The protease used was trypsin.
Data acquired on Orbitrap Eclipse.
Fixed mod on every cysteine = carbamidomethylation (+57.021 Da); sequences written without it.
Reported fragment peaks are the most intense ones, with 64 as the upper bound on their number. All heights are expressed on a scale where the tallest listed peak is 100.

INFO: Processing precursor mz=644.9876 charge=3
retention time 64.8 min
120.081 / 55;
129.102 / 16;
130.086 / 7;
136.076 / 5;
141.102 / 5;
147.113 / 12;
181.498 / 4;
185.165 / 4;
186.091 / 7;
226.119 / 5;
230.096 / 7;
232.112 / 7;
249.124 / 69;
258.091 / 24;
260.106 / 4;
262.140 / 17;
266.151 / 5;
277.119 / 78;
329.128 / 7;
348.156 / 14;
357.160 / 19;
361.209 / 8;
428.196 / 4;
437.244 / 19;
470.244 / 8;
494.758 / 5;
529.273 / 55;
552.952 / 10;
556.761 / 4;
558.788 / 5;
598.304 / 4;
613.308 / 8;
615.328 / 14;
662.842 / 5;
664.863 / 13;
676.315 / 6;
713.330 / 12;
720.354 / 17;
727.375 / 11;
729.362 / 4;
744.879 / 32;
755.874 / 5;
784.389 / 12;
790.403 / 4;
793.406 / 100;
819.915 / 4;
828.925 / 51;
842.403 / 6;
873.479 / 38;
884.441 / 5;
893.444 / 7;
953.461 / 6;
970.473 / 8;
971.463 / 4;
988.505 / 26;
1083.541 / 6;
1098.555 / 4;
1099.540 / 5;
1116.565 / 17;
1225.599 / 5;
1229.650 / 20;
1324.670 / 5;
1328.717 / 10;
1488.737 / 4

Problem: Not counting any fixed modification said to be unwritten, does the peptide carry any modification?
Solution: Yes. Modification(s): deamidation on N9.

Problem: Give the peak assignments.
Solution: 120.081 -> immonium F, 129.102 -> y1-H2O, 130.086 -> y1-NH3, 147.113 -> y1, 230.096 -> int(PC-CO), 232.112 -> int(CV-CO), 249.124 -> a2, 258.091 -> int(PC), 260.106 -> int(CV), 262.140 -> y2, 277.119 -> b2, 329.128 -> int(APC), 348.156 -> b3, 357.160 -> int(PCV), 361.209 -> y3, 428.196 -> int(APCV), 437.244 -> y7^2+, 470.244 -> int(PCVL), 494.758 -> y8^2+, 529.273 -> y13^3+, 552.952 -> y14^3+, 558.788 -> y9^2+, 598.304 -> int(PCVLQ), 615.328 -> y10^2+, 664.863 -> y11^2+, 713.330 -> int(PCVLQN[+0.9840]), 744.879 -> y12^2+, 793.406 -> y13^2+, 819.915 -> y14-H2O^2+, 828.925 -> y14^2+, 873.479 -> y7, 884.441 -> y15-H2O^2+, 893.444 -> y15^2+, 988.505 -> y8, 1098.555 -> y9-H2O, 1099.540 -> y9-NH3, 1116.565 -> y9, 1229.650 -> y10, 1328.717 -> y11, 1488.737 -> y12

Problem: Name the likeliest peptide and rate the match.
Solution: FEAPCVLQN[+0.9840]NREIVDK
Posterior probability: 99%
Next best: none